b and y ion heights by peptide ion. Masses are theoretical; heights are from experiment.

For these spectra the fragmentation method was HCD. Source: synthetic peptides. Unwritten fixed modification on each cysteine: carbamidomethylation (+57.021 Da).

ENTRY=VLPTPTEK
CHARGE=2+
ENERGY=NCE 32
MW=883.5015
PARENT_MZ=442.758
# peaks
{"mz": 147.113, "i": 4} "y1"
{"mz": 213.160, "i": 19} "b2"
{"mz": 237.632, "i": 2} "y4^2"
{"mz": 276.155, "i": 7} "y2"
{"mz": 336.682, "i": 39} "y6^2"
{"mz": 377.203, "i": 8} "y3"
{"mz": 474.256, "i": 100} "y4"
{"mz": 575.304, "i": 19} "y5"
{"mz": 672.356, "i": 77} "y6"
{"mz": 785.440, "i": 2} "y7"
$$$$

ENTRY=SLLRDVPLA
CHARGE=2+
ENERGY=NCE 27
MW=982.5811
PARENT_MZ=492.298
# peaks
{"mz": 201.123, "i": 4} "b2"
{"mz": 203.139, "i": 2} "y2"
{"mz": 300.192, "i": 26} "y3"
{"mz": 342.706, "i": 17} "b6^2"
{"mz": 391.232, "i": 84} "b7^2"
{"mz": 447.774, "i": 5} "b8^2"
{"mz": 470.309, "i": 1} "b4"
{"mz": 585.336, "i": 7} "b5"
{"mz": 670.388, "i": 2} "y6"
{"mz": 684.404, "i": 100} "b6"
{"mz": 783.472, "i": 10} "y7"
{"mz": 894.541, "i": 14} "b8"
$$$$

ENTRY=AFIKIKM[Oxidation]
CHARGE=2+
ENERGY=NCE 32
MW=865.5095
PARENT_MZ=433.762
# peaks
{"mz": 166.053, "i": 37} "y1"
{"mz": 219.113, "i": 62} "b2"
{"mz": 268.167, "i": 6} "y4^2"
{"mz": 294.148, "i": 59} "y2"
{"mz": 324.709, "i": 24} "y5^2"
{"mz": 332.197, "i": 7} "b3"
{"mz": 398.243, "i": 41} "y6^2"
{"mz": 407.232, "i": 42} "y3"
{"mz": 535.327, "i": 100} "y4"
{"mz": 573.376, "i": 9} "b5"
{"mz": 648.411, "i": 91} "y5"
{"mz": 795.480, "i": 8} "y6"
$$$$

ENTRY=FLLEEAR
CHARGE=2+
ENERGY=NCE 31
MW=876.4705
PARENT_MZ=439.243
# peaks
{"mz": 175.119, "i": 7} "y1"
{"mz": 246.156, "i": 22} "y2"
{"mz": 261.160, "i": 18} "b2"
{"mz": 365.708, "i": 3} "y6^2"
{"mz": 375.199, "i": 15} "y3"
{"mz": 504.241, "i": 28} "y4"
{"mz": 617.325, "i": 100} "y5"
{"mz": 730.409, "i": 22} "y6"
$$$$

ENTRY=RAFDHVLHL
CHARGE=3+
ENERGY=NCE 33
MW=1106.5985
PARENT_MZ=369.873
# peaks
{"mz": 132.102, "i": 13} "y1"
{"mz": 228.146, "i": 8} "b2"
{"mz": 269.161, "i": 34} "y2"
{"mz": 309.690, "i": 4} "y5^2"
{"mz": 314.154, "i": 60} "b5^2"
{"mz": 363.688, "i": 15} "b6^2"
{"mz": 375.214, "i": 12} "b3"
{"mz": 382.245, "i": 7} "y3"
{"mz": 420.230, "i": 2} "b7^2"
{"mz": 481.313, "i": 4} "y4"
{"mz": 490.241, "i": 100} "b4"
{"mz": 627.300, "i": 47} "b5"
{"mz": 726.368, "i": 10} "b6"
{"mz": 839.452, "i": 9} "b7"
$$$$

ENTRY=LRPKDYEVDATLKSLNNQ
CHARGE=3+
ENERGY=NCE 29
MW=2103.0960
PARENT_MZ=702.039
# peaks
{"mz": 147.076, "i": 47} "y1"
{"mz": 261.119, "i": 11} "y2"
{"mz": 270.192, "i": 21} "b2"
{"mz": 375.162, "i": 3} "y3"
{"mz": 387.219, "i": 3} "b6^2"
{"mz": 451.740, "i": 20} "b7^2"
{"mz": 495.340, "i": 4} "b4"
{"mz": 501.274, "i": 20} "b8^2"
{"mz": 558.788, "i": 28} "b9^2"
{"mz": 575.278, "i": 3} "y5"
{"mz": 594.306, "i": 8} "b10^2"
{"mz": 610.367, "i": 10} "b5"
{"mz": 644.830, "i": 16} "b11^2"
{"mz": 701.372, "i": 100} "b12^2"
{"mz": 703.373, "i": 11} "y6"
{"mz": 765.420, "i": 6} "b13^2"
{"mz": 808.936, "i": 11} "b14^2"
{"mz": 816.457, "i": 9} "y7"
{"mz": 865.478, "i": 10} "b15^2"
{"mz": 902.473, "i": 16} "b7"
{"mz": 917.505, "i": 13} "y8"
{"mz": 922.499, "i": 14} "b16^2"
{"mz": 979.521, "i": 16} "b17^2"
{"mz": 988.542, "i": 10} "y9"
{"mz": 1001.541, "i": 5} "b8"
{"mz": 1103.569, "i": 14} "y10"
{"mz": 1116.568, "i": 11} "b9"
{"mz": 1187.605, "i": 5} "b10"
{"mz": 1202.638, "i": 4} "y11"
{"mz": 1401.737, "i": 6} "b12"
$$$$

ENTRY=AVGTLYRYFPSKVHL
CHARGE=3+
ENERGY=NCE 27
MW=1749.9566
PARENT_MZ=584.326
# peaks
{"mz": 171.113, "i": 18} "b2"
{"mz": 228.134, "i": 3} "b3"
{"mz": 269.161, "i": 13} "y2"
{"mz": 329.182, "i": 1} "b4"
{"mz": 340.708, "i": 4} "y6^2"
{"mz": 368.229, "i": 3} "y3"
{"mz": 583.356, "i": 1} "y5"
{"mz": 655.356, "i": 6} "y10^2"
{"mz": 680.409, "i": 12} "y6"
{"mz": 711.898, "i": 10} "y11^2"
{"mz": 762.422, "i": 7} "y12^2"
{"mz": 790.933, "i": 100} "y13^2"
{"mz": 840.467, "i": 3} "y14^2"
{"mz": 924.494, "i": 2} "b8"
{"mz": 1071.562, "i": 2} "b9"
$$$$

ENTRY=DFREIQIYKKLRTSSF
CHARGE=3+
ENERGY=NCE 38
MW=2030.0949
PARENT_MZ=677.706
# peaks
{"mz": 166.086, "i": 43} "y1"
{"mz": 253.118, "i": 11} "y2"
{"mz": 263.103, "i": 9} "b2"
{"mz": 274.627, "i": 4} "b4^2"
{"mz": 331.169, "i": 4} "b5^2"
{"mz": 395.198, "i": 4} "b6^2"
{"mz": 419.204, "i": 15} "b3"
{"mz": 419.743, "i": 5} "y7^2"
{"mz": 483.790, "i": 7} "y8^2"
{"mz": 548.246, "i": 44} "b4"
{"mz": 597.299, "i": 18} "y5"
{"mz": 661.330, "i": 58} "b5"
{"mz": 710.383, "i": 57} "y6"
{"mz": 789.389, "i": 100} "b6"
{"mz": 838.478, "i": 90} "y7"
{"mz": 902.473, "i": 22} "b7"
{"mz": 966.573, "i": 52} "y8"
{"mz": 1065.536, "i": 8} "b8"
{"mz": 1129.636, "i": 30} "y9"
{"mz": 1242.720, "i": 5} "y10"
$$$$

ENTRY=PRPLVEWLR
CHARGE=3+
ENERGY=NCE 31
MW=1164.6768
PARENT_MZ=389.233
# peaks
{"mz": 175.119, "i": 40} "y1"
{"mz": 232.653, "i": 9} "b4^2"
{"mz": 254.161, "i": 32} "b2"
{"mz": 282.187, "i": 1} "b5^2"
{"mz": 288.203, "i": 24} "y2"
{"mz": 346.708, "i": 2} "b6^2"
{"mz": 351.214, "i": 5} "b3"
{"mz": 464.298, "i": 100} "b4"
{"mz": 474.282, "i": 51} "y3"
{"mz": 534.819, "i": 4} "y8^2"
{"mz": 563.366, "i": 22} "b5"
{"mz": 603.325, "i": 59} "y4"
{"mz": 692.409, "i": 9} "b6"
{"mz": 702.393, "i": 7} "y5"
{"mz": 815.477, "i": 2} "y6"
$$$$

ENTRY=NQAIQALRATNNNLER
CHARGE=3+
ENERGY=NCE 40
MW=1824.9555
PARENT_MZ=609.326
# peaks
{"mz": 175.119, "i": 100} "y1"
{"mz": 243.109, "i": 91} "b2"
{"mz": 304.162, "i": 13} "y2"
{"mz": 314.146, "i": 47} "b3"
{"mz": 323.169, "i": 12} "y5^2"
{"mz": 417.246, "i": 9} "y3"
{"mz": 427.230, "i": 3} "b4"
{"mz": 531.289, "i": 9} "y4"
{"mz": 544.284, "i": 11} "y9^2"
{"mz": 600.826, "i": 16} "y10^2"
{"mz": 636.344, "i": 45} "y11^2"
{"mz": 645.331, "i": 8} "y5"
{"mz": 700.374, "i": 77} "y12^2"
{"mz": 705.366, "i": 2} "b13^2"
{"mz": 739.410, "i": 5} "b7"
{"mz": 756.916, "i": 74} "y13^2"
{"mz": 759.374, "i": 13} "y6"
{"mz": 761.908, "i": 4} "b14^2"
{"mz": 792.434, "i": 86} "y14^2"
{"mz": 856.464, "i": 4} "y15^2"
{"mz": 860.422, "i": 16} "y7"
{"mz": 931.459, "i": 31} "y8"
{"mz": 1181.639, "i": 2} "b11"
{"mz": 1409.724, "i": 4} "b13"
$$$$